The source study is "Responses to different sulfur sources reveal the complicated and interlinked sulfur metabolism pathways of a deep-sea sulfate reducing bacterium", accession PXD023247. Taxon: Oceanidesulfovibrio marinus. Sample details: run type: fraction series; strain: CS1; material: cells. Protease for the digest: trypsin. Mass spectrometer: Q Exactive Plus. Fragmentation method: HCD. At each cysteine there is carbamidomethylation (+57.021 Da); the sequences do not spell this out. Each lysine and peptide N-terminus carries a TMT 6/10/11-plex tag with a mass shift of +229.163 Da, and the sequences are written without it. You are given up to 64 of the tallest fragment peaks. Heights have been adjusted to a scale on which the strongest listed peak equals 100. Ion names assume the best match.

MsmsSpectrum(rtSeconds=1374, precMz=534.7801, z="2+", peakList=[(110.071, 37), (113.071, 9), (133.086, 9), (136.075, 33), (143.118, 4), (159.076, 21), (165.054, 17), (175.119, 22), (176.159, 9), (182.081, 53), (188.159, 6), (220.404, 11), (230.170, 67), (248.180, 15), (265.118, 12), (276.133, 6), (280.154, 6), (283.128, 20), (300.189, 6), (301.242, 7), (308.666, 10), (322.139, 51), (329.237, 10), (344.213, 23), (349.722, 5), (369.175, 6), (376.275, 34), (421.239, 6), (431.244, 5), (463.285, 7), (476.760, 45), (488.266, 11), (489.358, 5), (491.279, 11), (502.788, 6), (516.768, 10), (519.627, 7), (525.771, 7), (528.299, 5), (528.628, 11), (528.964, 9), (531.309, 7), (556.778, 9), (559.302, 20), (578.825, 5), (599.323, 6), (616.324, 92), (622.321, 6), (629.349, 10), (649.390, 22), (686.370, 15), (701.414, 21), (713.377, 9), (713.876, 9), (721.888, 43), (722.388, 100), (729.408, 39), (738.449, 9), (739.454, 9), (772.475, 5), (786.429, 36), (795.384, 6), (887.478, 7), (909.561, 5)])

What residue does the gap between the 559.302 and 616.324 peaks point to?
Difference 57.022, in line with glycine (G) (residue mass 57.021).

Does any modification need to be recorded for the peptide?
Nope.

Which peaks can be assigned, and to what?
136.08	imm Y
182.08	y1
230.17	tag ion
265.12	y2-H2O
283.13	y2
322.14	y3-H2O
344.21	b1
431.24	b2
488.27	b3
525.77	parent-H2O 2+
531.31	a4
559.30	b4
616.32	b5
701.41	a6
729.41	b6
786.43	b7
887.48	b8

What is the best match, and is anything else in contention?
NSGAGLGTY
Assignment confidence: firm, 99%
Next best: -